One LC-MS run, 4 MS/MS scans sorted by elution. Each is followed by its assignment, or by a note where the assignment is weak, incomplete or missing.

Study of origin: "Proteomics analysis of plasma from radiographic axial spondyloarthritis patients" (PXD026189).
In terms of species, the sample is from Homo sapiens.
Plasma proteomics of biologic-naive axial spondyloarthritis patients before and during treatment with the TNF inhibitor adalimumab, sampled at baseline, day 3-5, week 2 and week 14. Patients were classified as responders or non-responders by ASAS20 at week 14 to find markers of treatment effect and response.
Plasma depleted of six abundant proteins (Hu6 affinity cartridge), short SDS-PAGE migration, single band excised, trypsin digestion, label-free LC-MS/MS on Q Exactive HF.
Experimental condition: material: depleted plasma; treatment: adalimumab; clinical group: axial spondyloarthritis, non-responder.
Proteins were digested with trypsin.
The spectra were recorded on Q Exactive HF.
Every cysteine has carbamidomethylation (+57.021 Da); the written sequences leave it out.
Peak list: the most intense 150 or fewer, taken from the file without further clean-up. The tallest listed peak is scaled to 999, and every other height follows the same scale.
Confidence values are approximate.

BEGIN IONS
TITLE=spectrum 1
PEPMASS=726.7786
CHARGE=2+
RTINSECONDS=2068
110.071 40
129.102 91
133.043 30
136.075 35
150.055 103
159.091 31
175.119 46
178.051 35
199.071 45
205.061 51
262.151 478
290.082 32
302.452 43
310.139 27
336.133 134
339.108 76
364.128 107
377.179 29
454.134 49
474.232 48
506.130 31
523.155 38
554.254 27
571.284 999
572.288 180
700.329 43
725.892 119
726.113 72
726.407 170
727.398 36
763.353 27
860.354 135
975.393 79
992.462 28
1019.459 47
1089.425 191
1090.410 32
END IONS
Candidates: none found

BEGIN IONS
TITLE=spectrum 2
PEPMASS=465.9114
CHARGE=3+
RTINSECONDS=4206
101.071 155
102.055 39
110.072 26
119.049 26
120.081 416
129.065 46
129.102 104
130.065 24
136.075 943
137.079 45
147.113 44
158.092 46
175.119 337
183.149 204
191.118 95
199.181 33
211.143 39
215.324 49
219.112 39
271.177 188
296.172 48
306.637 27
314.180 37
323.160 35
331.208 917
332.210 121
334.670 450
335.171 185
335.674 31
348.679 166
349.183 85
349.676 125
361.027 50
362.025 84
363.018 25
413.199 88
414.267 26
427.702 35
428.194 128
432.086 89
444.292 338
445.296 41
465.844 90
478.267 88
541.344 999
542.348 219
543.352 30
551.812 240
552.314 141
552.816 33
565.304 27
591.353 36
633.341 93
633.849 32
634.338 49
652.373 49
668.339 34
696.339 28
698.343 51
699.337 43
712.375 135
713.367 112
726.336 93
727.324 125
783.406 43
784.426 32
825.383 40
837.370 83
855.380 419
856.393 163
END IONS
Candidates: unknown

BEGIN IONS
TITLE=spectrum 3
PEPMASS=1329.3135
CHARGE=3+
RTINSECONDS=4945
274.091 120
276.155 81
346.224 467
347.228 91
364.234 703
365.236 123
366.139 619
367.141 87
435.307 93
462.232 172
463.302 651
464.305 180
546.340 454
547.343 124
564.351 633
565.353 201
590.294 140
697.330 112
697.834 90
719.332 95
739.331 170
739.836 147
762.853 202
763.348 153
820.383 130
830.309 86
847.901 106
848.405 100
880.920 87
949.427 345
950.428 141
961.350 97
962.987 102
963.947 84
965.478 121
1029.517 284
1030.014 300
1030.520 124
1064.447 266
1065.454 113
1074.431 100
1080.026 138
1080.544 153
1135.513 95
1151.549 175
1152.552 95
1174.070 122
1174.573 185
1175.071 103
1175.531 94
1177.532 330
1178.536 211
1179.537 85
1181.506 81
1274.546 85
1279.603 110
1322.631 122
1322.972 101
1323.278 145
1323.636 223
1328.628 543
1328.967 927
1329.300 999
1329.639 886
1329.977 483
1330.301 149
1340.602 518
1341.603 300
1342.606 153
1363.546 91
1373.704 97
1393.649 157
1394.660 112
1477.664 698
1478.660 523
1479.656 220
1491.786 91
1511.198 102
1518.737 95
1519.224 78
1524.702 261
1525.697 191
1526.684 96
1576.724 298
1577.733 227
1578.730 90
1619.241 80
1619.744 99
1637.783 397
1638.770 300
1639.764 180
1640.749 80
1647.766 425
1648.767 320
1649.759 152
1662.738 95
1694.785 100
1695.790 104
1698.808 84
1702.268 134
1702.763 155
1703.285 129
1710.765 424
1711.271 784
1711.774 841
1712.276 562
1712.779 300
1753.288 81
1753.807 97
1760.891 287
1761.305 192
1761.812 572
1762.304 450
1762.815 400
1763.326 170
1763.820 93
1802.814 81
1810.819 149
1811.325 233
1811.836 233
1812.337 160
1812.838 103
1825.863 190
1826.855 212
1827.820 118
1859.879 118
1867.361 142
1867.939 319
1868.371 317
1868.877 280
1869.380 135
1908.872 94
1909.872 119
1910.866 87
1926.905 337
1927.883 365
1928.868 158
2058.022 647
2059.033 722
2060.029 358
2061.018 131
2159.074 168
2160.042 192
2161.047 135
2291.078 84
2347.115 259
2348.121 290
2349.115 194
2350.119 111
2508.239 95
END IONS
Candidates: no peptide assigned

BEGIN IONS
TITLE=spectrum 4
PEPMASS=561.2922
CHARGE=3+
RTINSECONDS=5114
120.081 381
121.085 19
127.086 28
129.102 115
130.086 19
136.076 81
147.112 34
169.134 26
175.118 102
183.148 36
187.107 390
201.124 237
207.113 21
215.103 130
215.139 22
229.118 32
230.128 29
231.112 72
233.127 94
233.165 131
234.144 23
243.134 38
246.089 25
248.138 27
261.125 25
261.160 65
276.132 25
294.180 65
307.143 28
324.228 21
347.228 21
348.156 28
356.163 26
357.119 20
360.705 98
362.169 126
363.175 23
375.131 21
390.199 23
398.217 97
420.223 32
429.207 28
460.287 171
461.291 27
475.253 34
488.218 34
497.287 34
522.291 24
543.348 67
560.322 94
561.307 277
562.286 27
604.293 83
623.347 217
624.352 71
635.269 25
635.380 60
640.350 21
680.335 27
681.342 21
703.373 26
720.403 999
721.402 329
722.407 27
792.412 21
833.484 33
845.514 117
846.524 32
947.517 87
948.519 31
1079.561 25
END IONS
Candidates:
* DVFLEMNIPYSVVR	99%
Matched intensity: 66% | Species: Homo sapiens
Peak assignments:
  175.118 y1
  460.287 y4
  623.347 y5
  720.403 y6
  360.705 y6²⁺
  833.484 y7
  947.517 y8
  215.103 b2
  362.169 b3
  475.253 b4
  604.293 b5
  703.373 y6-NH3
  187.107 a2
  215.139 LE-CO internal
  233.165 FL-CO internal
  243.134 LE internal
  246.089 MN internal
  261.160 FL internal
  348.156 PYS internal
  357.119 EMN-H2O internal
  375.131 EMN internal
  390.199 FLE internal
  488.218 LEMN internal
  120.081 immonium F
  136.076 immonium Y
  121.085 immonium F 13C
  363.175 b3 13C
  461.291 y4 13C
  624.352 y5 13C
  721.402 y6 13C
  722.407 y6 13C2
  948.519 y8 13C